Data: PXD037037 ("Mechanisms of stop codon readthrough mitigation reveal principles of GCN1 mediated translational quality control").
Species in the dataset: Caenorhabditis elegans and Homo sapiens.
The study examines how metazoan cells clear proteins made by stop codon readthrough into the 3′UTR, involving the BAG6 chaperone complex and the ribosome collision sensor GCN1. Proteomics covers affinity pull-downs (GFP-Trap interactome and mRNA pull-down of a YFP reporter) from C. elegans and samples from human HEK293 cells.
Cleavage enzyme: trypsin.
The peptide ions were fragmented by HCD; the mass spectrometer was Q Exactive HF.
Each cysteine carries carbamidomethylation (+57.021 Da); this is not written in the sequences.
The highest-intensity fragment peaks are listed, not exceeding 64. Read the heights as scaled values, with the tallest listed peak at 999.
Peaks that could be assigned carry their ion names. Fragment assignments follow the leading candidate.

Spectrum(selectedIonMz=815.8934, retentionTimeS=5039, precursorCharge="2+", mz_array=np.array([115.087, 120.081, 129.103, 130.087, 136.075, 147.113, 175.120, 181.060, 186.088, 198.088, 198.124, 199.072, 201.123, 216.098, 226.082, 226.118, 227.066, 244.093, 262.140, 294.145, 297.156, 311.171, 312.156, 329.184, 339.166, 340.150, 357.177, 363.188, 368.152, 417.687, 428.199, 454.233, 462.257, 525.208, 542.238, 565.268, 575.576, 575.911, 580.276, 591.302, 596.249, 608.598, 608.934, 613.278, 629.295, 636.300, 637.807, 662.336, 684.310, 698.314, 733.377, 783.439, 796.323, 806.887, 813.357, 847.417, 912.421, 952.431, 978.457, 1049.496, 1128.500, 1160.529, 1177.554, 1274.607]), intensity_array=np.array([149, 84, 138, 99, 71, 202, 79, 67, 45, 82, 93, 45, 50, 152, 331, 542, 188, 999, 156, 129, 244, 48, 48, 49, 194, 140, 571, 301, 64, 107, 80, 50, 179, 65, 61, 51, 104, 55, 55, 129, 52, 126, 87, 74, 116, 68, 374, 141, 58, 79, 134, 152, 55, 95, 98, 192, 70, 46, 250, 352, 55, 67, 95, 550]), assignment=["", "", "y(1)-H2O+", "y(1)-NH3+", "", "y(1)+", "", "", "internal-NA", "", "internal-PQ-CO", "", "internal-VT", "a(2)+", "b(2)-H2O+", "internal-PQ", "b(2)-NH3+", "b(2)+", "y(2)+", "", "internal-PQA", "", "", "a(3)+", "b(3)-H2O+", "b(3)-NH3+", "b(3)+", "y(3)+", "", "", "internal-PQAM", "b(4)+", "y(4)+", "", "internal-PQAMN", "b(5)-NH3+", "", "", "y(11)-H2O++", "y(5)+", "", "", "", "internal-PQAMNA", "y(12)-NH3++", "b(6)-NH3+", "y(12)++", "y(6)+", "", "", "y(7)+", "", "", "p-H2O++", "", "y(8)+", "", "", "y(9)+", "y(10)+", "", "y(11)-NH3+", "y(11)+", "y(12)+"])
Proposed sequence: QDLPQAMNAAEVTDK
Probability correct: 99%
Chemical formula: C67H111N19O26S
Calculated mass: 1629.7668 Da
Intensity explained: 79%
Cleavages seen: 13 of 14
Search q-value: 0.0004
Source protein: ADP-ribosylation factor 1-like 2 (arf-1, Q10943)
Residues: 128-142
Species: Caenorhabditis elegans
Measured neutral mass: 1629.772 Da